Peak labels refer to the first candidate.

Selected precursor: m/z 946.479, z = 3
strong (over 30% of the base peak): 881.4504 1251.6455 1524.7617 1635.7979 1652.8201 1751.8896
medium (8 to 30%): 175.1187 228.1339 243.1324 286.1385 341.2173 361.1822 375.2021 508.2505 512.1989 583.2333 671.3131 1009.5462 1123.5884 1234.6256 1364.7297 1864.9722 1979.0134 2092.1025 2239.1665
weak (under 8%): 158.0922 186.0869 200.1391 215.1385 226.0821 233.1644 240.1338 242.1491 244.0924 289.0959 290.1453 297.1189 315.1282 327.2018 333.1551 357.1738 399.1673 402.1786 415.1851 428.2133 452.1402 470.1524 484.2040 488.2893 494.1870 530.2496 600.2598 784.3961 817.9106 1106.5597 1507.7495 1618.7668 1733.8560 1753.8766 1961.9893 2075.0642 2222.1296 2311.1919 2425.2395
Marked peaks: 1652.8201 = y15; 1635.7979 = y15-NH3; 1979.0134 = b21; 175.1187 = y1; 508.2505 = b11^2; 375.2021 = y3; 286.1385 = int DAV; 357.1738 = b7-H2O^2; 428.2133 = b9-H2O^2; 1961.9893 = b21-NH3; 817.9106 = y15-H2O^2; 488.2893 = y4; 242.1491 = int AAV; 158.0922 = y1-NH3
Candidate sequences:
  RADAVM[+15.9949]AAAAAVAAAAAEPWPELELAER: 0.60
Measured neutral mass: 2836.415 Da

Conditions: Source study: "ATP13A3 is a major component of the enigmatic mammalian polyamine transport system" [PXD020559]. Material from Cricetulus griseus was analysed. Experimental condition: strain: CHO cells; material: cells; extract: membrane fraction. Digestion: trypsin. Mass spectrometer used: Q Exactive HF. The peak lists were processed by MaxQuant, which moves fragments of known charge to their 1+ m/z.